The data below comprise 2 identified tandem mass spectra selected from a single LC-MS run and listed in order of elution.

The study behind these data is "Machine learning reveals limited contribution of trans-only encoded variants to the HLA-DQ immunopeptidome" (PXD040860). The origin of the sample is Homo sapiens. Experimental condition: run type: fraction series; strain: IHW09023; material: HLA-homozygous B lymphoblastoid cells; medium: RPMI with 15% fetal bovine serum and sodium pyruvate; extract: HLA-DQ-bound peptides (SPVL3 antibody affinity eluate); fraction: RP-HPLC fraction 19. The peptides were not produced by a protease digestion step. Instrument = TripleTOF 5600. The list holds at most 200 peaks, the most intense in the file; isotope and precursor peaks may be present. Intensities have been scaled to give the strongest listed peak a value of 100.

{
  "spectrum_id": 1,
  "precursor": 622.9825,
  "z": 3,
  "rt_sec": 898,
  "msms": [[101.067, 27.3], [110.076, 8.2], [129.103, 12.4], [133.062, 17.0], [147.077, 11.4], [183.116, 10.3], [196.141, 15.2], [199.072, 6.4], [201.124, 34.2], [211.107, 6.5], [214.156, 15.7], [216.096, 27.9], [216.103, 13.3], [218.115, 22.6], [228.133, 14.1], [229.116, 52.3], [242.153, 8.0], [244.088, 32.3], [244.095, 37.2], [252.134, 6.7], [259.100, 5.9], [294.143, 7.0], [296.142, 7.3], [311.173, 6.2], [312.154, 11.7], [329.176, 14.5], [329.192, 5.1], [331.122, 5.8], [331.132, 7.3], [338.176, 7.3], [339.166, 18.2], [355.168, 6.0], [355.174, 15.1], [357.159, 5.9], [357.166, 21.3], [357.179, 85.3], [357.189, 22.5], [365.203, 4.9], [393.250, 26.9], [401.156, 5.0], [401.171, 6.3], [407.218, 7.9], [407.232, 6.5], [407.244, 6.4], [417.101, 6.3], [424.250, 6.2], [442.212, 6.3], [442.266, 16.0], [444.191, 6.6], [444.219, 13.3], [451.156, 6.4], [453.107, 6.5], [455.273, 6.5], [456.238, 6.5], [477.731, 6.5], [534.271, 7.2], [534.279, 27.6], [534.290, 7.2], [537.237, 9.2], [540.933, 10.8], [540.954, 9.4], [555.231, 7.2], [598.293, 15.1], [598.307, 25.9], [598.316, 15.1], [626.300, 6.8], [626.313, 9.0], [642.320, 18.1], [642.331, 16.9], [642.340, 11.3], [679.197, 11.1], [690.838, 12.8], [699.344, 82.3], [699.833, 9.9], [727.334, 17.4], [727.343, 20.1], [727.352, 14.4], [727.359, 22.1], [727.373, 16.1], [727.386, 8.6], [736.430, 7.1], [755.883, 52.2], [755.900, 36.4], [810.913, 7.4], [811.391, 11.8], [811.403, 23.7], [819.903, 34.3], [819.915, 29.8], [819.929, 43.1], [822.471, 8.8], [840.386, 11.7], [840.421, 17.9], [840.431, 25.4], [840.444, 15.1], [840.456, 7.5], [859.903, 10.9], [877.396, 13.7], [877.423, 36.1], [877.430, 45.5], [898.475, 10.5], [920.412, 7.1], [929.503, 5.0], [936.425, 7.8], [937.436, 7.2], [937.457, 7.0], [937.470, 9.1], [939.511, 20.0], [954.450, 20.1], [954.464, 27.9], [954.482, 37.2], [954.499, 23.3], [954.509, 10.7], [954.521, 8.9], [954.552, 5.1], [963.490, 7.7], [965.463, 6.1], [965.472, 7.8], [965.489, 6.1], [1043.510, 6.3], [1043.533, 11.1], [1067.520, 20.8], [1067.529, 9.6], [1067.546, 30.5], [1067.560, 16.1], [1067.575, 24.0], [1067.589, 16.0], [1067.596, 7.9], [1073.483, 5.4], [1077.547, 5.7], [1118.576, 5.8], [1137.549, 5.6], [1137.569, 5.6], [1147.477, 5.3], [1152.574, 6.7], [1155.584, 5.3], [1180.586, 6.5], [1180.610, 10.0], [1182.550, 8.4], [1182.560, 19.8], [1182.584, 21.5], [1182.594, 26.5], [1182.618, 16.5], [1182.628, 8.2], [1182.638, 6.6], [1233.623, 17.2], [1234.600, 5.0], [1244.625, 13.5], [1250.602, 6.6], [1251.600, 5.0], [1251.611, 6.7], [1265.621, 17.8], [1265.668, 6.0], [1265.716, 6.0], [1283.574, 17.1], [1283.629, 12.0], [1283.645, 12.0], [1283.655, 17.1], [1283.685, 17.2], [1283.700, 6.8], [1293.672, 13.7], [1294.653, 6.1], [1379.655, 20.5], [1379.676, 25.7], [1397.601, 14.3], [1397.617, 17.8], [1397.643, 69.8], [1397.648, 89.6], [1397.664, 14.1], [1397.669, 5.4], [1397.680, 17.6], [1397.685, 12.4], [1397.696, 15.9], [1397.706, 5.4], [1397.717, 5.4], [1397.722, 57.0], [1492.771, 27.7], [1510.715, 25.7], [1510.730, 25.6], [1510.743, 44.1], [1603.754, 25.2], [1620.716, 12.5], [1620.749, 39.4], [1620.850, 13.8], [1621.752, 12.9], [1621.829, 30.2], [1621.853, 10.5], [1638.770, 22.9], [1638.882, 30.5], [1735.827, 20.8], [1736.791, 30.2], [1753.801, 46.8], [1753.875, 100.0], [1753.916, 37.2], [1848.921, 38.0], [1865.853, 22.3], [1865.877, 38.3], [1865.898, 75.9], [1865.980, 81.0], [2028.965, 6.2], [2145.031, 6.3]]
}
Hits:
1. IDQINTDLNLERSHAQ - 99%
Peak identities: 147.077 [y1], 201.124 [a2], 211.107 [b2-H2O], 218.115 [y2], 229.116 [b2], 329.176 [a3], 331.122 [internal NTD], 339.166 [b3-H2O], 355.174 [y3], 357.179 [b3], 442.212 [y4], 477.731 [y8(2+)], 534.279 [y9(2+)], 598.307 [y5], 642.320 [y11(2+)], 690.838 [y12-NH3(2+)], 699.344 [y12(2+)], 727.352 [y6], 755.883 [y13(2+)], 810.913 [y14-H2O(2+)], 811.403 [y14-NH3(2+)], 819.915 [y14(2+)], 840.431 [y7], 877.430 [y15(2+)], 937.457 [y8-NH3], 954.482 [y8], 1067.560 [y9], 1182.584 [y10], 1251.611 [b11-H2O], 1265.621 [y11-H2O], 1283.655 [y11], 1379.676 [y12-H2O], 1397.680 [y12], 1492.771 [y13-H2O], 1510.743 [y13], 1620.850 [y14-H2O], 1621.829 [y14-NH3], 1621.853 [y14-H2O iso1], 1735.827 [y15-H2O], 1736.791 [y15-NH3], 1753.875 [y15]

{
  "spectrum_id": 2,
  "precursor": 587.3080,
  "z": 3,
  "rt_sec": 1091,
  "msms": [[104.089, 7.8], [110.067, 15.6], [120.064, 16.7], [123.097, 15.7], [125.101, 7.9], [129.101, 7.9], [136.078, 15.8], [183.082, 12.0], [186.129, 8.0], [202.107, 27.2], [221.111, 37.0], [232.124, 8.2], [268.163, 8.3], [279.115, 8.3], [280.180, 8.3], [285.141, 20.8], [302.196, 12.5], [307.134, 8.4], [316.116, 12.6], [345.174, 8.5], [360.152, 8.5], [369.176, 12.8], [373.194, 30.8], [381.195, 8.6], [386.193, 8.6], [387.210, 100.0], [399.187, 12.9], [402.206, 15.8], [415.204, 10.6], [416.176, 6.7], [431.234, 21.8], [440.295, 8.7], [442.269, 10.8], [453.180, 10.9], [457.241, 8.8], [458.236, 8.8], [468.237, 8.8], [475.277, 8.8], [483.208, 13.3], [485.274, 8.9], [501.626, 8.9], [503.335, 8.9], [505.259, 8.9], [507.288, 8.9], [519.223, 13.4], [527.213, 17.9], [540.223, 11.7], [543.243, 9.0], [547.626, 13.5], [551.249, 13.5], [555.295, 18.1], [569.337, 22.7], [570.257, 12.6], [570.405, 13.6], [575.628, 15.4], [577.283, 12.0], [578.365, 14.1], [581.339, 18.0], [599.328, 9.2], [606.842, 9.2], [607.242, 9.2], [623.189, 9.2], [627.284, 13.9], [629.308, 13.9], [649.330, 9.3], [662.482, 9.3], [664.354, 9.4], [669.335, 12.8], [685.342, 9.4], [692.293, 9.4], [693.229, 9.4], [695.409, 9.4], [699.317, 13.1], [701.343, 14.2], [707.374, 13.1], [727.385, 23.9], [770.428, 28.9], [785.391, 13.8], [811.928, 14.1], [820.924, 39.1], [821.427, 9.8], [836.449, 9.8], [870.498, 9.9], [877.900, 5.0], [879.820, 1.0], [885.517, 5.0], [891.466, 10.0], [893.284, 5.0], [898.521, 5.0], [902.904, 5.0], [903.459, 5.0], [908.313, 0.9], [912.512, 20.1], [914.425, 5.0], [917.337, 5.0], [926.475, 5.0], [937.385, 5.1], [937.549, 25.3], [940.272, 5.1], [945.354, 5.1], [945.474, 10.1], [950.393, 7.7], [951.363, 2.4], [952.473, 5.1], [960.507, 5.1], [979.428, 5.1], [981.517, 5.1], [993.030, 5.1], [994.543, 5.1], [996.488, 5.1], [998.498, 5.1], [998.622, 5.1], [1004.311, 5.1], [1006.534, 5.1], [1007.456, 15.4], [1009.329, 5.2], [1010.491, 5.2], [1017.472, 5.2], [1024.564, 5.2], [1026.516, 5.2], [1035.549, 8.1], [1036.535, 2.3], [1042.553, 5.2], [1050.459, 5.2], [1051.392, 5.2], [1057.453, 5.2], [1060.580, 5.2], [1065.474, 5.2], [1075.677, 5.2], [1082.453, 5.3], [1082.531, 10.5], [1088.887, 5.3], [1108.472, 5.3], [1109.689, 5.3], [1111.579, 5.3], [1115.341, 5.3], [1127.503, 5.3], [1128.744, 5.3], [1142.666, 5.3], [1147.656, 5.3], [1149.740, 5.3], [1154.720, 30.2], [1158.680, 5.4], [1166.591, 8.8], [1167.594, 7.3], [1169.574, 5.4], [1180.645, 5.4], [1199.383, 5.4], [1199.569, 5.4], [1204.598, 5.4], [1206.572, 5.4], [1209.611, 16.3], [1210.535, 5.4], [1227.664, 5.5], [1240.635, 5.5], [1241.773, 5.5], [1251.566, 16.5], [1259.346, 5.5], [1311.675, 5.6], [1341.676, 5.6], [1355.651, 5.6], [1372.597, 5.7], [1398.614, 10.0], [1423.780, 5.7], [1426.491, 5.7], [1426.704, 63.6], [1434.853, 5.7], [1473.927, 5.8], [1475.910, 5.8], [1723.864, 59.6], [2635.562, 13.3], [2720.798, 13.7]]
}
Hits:
1. AQGQKKVEELEGEITT - 90%
Peak identities: 120.064 [y1], 221.111 [y2], 649.330 [b12(2+)], 811.928 [b15-H2O(2+)], 820.924 [b15(2+)], 821.427 [b15(2+) iso1], 981.517 [b9-NH3], 998.498 [b9], 1111.579 [b10], 1240.635 [b11], 1426.704 [b13]